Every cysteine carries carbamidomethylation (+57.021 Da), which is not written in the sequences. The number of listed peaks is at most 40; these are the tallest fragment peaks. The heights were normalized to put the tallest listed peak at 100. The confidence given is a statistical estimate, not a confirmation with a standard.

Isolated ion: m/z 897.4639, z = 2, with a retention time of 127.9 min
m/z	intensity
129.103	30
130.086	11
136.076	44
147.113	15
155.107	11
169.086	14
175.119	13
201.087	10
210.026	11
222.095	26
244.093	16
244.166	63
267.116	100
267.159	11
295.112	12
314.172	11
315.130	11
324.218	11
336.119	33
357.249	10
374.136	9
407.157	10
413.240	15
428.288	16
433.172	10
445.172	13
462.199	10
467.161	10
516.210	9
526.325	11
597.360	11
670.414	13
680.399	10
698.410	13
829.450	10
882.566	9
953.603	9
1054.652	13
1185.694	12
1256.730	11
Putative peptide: MYGDAAMTALVLEALPK, confident
Modified residues: none; Formula: C80H132N18O24S2; Precursor error: +1.6 ppm; Share of listed intensity explained: 71%; Cleavages seen: 12 of 16; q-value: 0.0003; Measured neutral mass: 1792.913 Da; Order not shown by the fragments: M1-Y2, G3-D4, L10-V11, L12-E13
Peak annotations:
- y1-H2O, 129.103
- y1-NH3, 130.086
- immonium Y, 136.076
- y1, 147.113
- internal EA, 201.087
- internal GDA, 244.093
- y2, 244.166
- a2, 267.116
- b2, 295.112
- internal LEA, 314.172
- internal GDAA, 315.130
- internal YGD, 336.119
- y3, 357.249
- internal YGDA, 407.157
- internal VLEA, 413.240
- y4, 428.288
- b4, 467.161
- y6, 670.414
- y8, 882.566
- y9, 953.603
- y10, 1054.652
- y11, 1185.694
- y12, 1256.730

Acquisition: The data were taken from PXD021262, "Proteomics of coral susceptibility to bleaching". Sample conditions: organism: Montipora capitata; material: coral tissue and skeletal matrix. Proteins were cut into peptides with trypsin. Run on Q Exactive, fragmented with HCD.